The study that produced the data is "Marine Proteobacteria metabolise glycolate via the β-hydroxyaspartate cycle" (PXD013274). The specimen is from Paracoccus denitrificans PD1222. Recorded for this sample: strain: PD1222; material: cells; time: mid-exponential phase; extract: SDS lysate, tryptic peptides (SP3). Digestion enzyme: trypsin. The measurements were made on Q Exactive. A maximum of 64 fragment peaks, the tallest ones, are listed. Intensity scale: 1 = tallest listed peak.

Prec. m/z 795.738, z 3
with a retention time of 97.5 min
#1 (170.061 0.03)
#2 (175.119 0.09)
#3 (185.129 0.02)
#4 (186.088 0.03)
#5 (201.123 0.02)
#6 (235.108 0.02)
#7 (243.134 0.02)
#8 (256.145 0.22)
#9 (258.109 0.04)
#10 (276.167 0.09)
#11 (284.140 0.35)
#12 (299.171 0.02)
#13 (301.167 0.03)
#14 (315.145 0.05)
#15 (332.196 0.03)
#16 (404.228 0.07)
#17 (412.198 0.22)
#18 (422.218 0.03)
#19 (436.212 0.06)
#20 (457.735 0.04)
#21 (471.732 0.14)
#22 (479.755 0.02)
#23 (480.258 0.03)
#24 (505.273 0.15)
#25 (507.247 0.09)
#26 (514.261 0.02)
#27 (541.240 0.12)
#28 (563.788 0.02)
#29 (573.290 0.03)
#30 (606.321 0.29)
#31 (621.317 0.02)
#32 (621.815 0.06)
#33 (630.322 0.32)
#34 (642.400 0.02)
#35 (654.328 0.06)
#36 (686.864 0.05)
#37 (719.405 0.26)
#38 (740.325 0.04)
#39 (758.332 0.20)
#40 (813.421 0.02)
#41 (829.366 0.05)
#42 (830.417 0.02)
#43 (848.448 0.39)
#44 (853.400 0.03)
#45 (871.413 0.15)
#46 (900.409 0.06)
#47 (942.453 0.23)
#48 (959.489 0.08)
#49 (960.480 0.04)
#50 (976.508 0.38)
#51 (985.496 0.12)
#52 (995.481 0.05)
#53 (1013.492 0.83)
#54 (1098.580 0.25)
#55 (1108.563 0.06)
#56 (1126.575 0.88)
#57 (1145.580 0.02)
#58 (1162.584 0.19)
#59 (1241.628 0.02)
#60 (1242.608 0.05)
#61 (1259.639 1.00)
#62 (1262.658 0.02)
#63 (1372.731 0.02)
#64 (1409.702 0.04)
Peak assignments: {"y1+ +R": 175.119, "y2+ +T": 276.167, "y3+ +Q": 404.228, "y4+ +T": 505.273, "y5+ +T": 606.321, "y6+ +L": 719.405, "y7+ +E": 848.448, "y8+ +Q": 976.508, "y9+ +W": 1162.584, "y10+ +P": 1259.639, "y10++": 630.322, "y11+ +L": 1372.731, "y11++": 686.864, "b2+ +EL": 243.134, "b4+ +RD": 514.261, "b6+ +ED": 758.332, "b7+ +I": 871.413, "b7++": 436.212, "b8+ +A": 942.453, "b8++": 471.732, "b9+ +A": 1013.492, "b9++": 507.247, "b10+ +L": 1126.575, "b10++": 563.788, "b12+ +PW": 1409.702, "y8-NH3+": 959.489, "y8-H2O++": 479.755, "y10-H2O+": 1241.628, "y10-NH3+": 1242.608, "y10-H2O++": 621.317, "y10-NH3++": 621.815, "b6-H2O+": 740.325, "b7-H2O+": 853.400, "b9-H2O+": 995.481, "b10-H2O+": 1108.563, "a9+": 985.496, "a10+": 1098.580, "int. IA": 185.129, "int. PW-CO": 256.145, "int. QE": 258.109, "int. PW": 284.140, "int. WQ": 315.145, "int. PWQ": 412.198, "int. PWQE": 541.240, "int. PWQEL": 654.328}
What it could be: {"ELRDEDIAALPWQELTTQTR": 0.99}
PTMs: none; Calculated mass: 2384.1972 Da; Bond coverage: 16 of 19; From protein: Oxidoreductase molybdopterin-binding domain-containing protein (Pden_4742, A1BBA9); Location: 48-67; Residues whose order the peaks leave open: E1-L2, R3-D4, E5-D6